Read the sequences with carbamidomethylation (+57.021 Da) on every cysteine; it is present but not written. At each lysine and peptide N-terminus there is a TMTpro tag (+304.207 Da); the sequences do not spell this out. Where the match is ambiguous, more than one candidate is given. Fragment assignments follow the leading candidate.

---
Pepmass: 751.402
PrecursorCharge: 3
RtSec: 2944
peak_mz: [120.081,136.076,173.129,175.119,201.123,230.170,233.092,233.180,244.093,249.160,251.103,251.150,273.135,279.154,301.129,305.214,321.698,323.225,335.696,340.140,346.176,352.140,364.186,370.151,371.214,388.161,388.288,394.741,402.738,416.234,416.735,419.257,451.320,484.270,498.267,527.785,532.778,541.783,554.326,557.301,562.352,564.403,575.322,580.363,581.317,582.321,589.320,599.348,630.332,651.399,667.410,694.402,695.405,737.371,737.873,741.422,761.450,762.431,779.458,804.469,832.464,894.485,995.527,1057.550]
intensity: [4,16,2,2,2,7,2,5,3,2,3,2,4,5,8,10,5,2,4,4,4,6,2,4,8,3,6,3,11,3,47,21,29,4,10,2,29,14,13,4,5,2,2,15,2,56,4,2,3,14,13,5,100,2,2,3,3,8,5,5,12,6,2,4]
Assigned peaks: immonium Y (136.08), internal SL-CO (173.13), internal SL (201.12), internal YS-H2O (233.09), internal DQ (244.09), internal YS (251.10), internal LH (251.15), internal HY-CO (273.14), internal HY (301.13), intact tag (305.21), internal YSL-H2O (346.18), internal YSL (364.19), internal HYS-H2O (370.15), internal HYS (388.16), b4^2 (416.74), b1 (419.26), y1 (451.32), b5^2 (498.27), b6-H2O^2 (532.78), b6^2 (541.78), a2 (554.33), y2-H2O (562.35), y2 (580.36), b2 (582.32), b7-H2O^2 (589.32), y3 (651.40), a3 (667.41), b3 (695.41), b9^2 (737.37), b9^2 isotope (737.87), y4-H2O (761.45), y4-NH3 (762.43), y4 (779.46), a4 (804.47), b4 (832.46), y5 (894.49), b5 (995.53), y6 (1057.55)
Interpretation: NYLHYSLYDQAEK 99%
Mods: only the fixed ones | Monoisotopic mass: 2251.1770 Da | Explained intensity: 82% | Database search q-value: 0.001 | Taxon: Rattus norvegicus | Precursor neutral mass: 2251.184 Da

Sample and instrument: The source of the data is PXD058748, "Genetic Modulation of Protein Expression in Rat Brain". organism=Rattus norvegicus. Experimental condition: material: whole brain. Proteins were cut into peptides with trypsin. Instrument: Orbitrap Fusion; fragmentation: HCD.